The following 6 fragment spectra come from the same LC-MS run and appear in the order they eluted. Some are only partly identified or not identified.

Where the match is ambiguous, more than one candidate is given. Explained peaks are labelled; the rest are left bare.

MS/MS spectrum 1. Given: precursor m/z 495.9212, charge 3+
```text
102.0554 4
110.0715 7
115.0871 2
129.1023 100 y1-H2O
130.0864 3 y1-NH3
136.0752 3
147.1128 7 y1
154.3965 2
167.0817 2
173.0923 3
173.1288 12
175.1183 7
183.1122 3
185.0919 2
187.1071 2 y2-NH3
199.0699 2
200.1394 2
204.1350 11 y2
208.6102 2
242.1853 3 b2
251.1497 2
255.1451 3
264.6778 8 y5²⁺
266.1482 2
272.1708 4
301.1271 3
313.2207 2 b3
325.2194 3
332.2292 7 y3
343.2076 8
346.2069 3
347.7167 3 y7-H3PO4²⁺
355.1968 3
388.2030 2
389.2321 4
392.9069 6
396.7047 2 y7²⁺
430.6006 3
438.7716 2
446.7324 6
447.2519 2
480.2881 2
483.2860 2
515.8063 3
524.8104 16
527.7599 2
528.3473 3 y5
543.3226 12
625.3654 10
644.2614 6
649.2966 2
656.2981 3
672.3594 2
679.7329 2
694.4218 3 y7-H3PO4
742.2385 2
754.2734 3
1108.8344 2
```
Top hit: LKATVT[Phospho]PS[Phospho]PVKGK
Confidence: 0.85
Other contenders: LKAT[Phospho]VTPS[Phospho]PVKGK (0.10)
The fragments leave the site open.
PTMs: phosphorylation on T6 and phosphorylation on S8 | Formula: C60H110N16O23P2 | Neutral mass: 1484.742 Da

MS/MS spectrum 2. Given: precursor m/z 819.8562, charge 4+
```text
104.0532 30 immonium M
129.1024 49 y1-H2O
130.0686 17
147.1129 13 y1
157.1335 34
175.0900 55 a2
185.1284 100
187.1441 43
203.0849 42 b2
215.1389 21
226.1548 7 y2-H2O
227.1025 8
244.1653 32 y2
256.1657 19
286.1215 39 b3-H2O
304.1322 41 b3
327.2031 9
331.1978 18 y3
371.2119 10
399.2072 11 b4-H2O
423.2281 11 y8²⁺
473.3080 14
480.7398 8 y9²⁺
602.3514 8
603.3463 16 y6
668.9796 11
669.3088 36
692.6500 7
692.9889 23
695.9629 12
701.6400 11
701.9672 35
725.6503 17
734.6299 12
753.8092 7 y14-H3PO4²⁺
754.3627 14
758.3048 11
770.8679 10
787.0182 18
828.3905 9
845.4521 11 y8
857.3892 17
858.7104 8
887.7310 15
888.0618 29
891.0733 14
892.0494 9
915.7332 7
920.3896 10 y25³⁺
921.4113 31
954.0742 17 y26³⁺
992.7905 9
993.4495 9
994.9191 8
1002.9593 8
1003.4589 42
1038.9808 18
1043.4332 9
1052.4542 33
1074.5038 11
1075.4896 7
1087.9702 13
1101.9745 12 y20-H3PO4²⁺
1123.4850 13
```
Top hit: MATLTSGGEKPNKDLES[Phospho]C[Carbamidomethyl]SDDDNQGSKSPK
Confidence: 0.50
Other contenders: MATLTSGGEKPNKDLESC[Carbamidomethyl]S[Phospho]DDDNQGSKSPK (0.35)
The fragments leave the site open.
Neutral mass: 3275.396 Da

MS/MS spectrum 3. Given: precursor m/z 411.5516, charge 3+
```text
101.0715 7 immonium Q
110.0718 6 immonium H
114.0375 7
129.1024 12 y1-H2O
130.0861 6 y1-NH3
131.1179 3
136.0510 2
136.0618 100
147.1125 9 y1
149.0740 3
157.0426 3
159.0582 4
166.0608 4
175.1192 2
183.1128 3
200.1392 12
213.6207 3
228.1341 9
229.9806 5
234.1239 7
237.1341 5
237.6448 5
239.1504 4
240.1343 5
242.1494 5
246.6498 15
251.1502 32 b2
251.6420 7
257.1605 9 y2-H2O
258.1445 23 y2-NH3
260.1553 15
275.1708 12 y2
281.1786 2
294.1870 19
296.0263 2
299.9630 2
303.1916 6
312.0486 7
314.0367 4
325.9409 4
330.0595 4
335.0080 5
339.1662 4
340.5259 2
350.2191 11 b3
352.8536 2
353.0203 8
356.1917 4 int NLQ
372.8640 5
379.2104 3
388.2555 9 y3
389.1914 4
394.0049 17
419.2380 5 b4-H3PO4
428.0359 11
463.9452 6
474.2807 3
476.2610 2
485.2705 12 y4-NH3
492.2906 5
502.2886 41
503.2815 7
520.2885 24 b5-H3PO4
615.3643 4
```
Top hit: LHVS[Phospho]TINLQK
Confidence: 0.90
Other contenders: LHVST[Phospho]INLQK (0.10)
The fragments leave the site open.
PTMs: phosphorylation on S4 | Formula: C51H90N15O18P | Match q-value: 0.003 | Neutral mass: 1231.633 Da

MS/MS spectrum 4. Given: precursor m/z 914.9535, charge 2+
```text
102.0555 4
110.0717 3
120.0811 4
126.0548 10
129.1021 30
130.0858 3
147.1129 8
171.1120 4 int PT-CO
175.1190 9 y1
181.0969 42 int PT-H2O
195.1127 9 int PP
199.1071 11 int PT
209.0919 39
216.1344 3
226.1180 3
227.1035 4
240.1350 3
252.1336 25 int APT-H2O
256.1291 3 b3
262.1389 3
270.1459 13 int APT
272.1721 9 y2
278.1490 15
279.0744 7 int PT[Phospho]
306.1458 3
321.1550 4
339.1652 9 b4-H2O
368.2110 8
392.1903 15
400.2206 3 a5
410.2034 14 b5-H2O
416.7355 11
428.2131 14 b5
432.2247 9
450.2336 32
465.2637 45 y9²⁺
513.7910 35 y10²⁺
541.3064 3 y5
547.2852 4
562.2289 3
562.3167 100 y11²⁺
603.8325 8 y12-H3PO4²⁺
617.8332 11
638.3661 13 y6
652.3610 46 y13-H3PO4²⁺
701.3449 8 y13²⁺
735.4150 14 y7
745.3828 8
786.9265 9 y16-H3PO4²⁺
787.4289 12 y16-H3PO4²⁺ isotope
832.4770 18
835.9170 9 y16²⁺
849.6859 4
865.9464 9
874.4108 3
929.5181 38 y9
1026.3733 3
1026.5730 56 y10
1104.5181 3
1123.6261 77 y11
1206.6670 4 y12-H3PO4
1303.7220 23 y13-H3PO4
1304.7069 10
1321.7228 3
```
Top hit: SAPTAPT[Phospho]PPPPPPPATPR
Confidence: 0.99
Other contenders: none
PTMs: phosphorylation on T7 | Formula: C80H126N21O26P | Neutral mass: 1827.892 Da

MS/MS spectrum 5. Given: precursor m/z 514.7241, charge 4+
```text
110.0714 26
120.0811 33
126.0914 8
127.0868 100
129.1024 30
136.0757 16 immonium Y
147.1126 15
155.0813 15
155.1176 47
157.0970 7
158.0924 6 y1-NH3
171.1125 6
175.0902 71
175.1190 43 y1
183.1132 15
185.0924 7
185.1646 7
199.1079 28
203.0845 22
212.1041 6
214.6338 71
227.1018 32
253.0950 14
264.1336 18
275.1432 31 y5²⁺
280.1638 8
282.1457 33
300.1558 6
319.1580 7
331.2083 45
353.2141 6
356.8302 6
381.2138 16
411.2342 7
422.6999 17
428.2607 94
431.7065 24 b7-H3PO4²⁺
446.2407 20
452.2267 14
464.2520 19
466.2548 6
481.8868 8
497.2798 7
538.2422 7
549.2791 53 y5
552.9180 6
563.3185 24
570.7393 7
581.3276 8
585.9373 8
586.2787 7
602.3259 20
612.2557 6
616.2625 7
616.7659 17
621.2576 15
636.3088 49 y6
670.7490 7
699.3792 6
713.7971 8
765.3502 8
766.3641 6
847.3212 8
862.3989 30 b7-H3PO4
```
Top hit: YM[Oxidation]KPKDT[Phospho]SMGNASSGMVR
Confidence: 0.20
Other contenders: YMKPKDTS[Phospho]M[Oxidation]GNASSGMVR (0.20); YMKPKDT[Phospho]SM[Oxidation]GNASSGMVR (0.10)
The fragments leave the site open.
Neutral mass: 2054.867 Da

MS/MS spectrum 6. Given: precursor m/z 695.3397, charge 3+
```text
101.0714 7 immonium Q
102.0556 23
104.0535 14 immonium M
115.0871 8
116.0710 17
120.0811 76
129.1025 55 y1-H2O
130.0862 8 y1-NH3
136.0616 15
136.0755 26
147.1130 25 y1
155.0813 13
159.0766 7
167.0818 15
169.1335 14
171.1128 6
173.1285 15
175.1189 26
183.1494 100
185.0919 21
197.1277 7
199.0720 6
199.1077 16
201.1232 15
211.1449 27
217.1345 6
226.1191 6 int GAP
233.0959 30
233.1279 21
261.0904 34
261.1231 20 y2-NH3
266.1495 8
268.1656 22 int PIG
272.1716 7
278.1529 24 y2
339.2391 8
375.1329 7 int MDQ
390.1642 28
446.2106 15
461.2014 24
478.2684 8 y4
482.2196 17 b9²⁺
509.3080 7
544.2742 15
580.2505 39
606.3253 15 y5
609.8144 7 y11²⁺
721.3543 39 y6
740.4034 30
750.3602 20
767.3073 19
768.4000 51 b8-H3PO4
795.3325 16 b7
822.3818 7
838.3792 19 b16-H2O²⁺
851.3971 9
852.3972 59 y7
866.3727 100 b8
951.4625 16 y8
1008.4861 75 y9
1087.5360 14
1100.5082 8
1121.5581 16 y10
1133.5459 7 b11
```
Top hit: VSRS[Phospho]LDGAPIGVMDQSLMK
Confidence: 0.45
Other contenders: VS[Phospho]RSLDGAPIGVMDQSLMK (0.40)
The fragments leave the site open.
Neutral mass: 2082.997 Da

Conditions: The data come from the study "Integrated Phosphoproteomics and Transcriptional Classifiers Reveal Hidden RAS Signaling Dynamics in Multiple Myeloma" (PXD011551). Biological source: Homo sapiens. Phosphoproteomics of human multiple myeloma cell lines to study RAS-related signaling. Here two lines, MM.1S and AMO-1, are profiled in three biological replicates each, label-free. Sample details: health: multiple myeloma; strain: AMO-1; extract: phosphopeptide enrichment (Fe3+-IMAC). Proteins were proteolysed with trypsin. The mass spectrometer used was Q Exactive Plus, with HCD as the fragmentation method.